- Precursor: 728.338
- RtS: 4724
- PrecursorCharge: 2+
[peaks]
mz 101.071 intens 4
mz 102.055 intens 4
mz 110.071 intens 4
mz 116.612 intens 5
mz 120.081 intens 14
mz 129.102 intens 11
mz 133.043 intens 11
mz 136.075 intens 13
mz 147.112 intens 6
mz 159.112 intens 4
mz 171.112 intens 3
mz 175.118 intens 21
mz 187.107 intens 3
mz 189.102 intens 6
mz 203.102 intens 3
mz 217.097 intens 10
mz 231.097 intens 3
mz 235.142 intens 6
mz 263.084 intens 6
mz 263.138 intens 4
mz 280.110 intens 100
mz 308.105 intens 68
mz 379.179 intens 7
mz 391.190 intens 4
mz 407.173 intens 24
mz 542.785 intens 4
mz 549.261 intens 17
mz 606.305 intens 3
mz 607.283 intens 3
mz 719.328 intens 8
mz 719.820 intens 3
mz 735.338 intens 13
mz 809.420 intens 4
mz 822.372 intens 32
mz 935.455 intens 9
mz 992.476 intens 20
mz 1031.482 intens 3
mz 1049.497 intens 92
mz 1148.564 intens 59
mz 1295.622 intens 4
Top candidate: C(cam)FVGGLSWGTTDR, 99%
Modified residues: carbamidomethylation on C1
Matched intensity: 83%
Cleavages seen: 10 of 12
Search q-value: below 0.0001
Neutral mass: 1454.661 Da
Order not fixed by the main ion series: G9-T10, T11-D12
Matched peaks: [(175.118, "y1 +R"), (391.190, "y3 +TD"), (549.261, "y5 +GT"), (735.338, "y6 +W"), (822.372, "y7 +S"), (935.455, "y8 +L"), (992.476, "y9 +G"), (1049.497, "y10 +G"), (1148.564, "y11 +V"), (1295.622, "y12 +F"), (308.105, "b2 +C(cam)F"), (407.173, "b3 +V"), (1031.482, "y10-H2O"), (133.043, "a1"), (280.110, "a2"), (379.179, "a3"), (719.328, "precursor-H2O++"), (719.820, "precursor-NH3++"), (171.112, "GL internal"), (203.102, "TT internal"), (120.081, "imm F")]

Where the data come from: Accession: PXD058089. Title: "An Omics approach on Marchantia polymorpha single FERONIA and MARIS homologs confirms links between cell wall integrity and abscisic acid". Material from Marchantia polymorpha was analysed. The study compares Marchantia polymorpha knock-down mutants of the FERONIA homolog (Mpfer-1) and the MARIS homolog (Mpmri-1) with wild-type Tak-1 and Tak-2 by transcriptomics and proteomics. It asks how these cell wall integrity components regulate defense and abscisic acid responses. The sample: run type: fraction series; material: thallus with rhizoids; pooled conditions: Tak-1, Tak-2, Mpfer-1, Mpmri-1; extract: strong cation exchange fractionation; fraction: SCX fraction 8. Digestion: trypsin. Instrument and fragmentation method: Q Exactive Plus, HCD.